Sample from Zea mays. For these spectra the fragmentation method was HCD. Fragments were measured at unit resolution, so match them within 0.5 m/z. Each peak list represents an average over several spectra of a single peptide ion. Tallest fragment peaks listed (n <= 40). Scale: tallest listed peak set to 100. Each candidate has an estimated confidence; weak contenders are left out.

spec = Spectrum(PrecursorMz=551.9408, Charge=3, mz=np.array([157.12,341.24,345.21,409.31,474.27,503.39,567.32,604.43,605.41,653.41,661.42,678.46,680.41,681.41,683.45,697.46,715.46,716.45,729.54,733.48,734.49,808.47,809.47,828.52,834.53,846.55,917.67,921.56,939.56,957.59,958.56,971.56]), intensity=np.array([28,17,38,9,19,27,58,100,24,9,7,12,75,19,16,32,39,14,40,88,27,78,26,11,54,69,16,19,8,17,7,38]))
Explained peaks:
  345.21 a3
  503.39 y4
  567.32 b5
  604.43 y5
  605.41 y5 iso1
  680.41 b6
  681.41 b6 iso1
  715.46 y6-H2O
  733.48 y6
  734.49 y6 iso1
  808.47 b7
  809.47 b7 iso1
  828.52 y7-H2O
  846.55 y7
  921.56 b8
  957.59 y8-NH3
  958.56 y8-NH3 iso1
Candidate: DQEHGIQLETNEIK
Confidence: firm, 99%
Elemental formula: C69H112N20O27
Intensity explained: 69%
Backbone bonds with an ion: 6 of 13
Stretches of unproven order: D1-G5, N11-K14